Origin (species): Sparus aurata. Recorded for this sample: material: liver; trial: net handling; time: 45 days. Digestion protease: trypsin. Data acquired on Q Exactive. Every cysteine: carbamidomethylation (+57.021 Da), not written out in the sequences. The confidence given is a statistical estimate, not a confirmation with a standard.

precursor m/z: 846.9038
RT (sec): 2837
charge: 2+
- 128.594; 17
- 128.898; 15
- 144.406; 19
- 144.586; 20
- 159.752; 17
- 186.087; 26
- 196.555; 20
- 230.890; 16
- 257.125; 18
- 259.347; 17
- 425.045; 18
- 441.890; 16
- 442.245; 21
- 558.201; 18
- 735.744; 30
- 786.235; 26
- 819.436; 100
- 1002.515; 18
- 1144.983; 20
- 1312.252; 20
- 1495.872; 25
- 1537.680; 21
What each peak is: y7+ (819.436), b2+ +NA (186.087), b3+ +A (257.125)
Possible sequences: {"NAAGCEGTIPANYVQK": "uncertain"}
Observed mass: 1691.793 Da